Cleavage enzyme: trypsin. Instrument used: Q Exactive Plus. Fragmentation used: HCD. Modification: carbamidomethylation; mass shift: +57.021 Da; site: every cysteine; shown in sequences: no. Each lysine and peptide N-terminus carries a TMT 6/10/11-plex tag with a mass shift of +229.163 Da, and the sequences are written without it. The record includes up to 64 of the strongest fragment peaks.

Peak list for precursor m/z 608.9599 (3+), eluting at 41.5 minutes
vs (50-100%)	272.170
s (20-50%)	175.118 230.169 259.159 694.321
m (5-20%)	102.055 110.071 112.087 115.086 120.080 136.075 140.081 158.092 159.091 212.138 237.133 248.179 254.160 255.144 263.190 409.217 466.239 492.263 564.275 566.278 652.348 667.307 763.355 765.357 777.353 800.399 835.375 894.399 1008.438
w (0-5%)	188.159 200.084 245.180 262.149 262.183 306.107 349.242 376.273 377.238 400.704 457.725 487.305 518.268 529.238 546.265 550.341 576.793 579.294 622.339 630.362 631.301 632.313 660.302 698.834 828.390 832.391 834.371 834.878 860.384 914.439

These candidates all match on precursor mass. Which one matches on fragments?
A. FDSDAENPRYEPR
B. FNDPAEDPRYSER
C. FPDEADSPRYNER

Option A: FDSDAENPRYEPR.

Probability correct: 0.99
Explained peaks:
- y1, 175.118
- y2, 272.170
- y4, 564.275
- y6++, 409.217
- y7++, 466.239
- y9++, 566.278
- y11++, 667.307
- b1, 377.238
- b2, 492.263
- b3, 579.294
- b4, 694.321
- b5, 765.357
- b6, 894.399
- b7, 1008.438
- b9++, 631.301
- b11++, 777.353
- y1-NH3, 158.092
- y2-H2O, 254.160
- y2-NH3, 255.144
- y4-H2O, 546.265
- y6-NH3, 800.399
- y6-NH3++, 400.704
- y7-NH3, 914.439
- y7-NH3++, 457.725
- a1, 349.242
- imm E, 102.055
- imm R-NH3, 112.087
- imm F, 120.080
- imm Y, 136.075
- tag ion, 230.169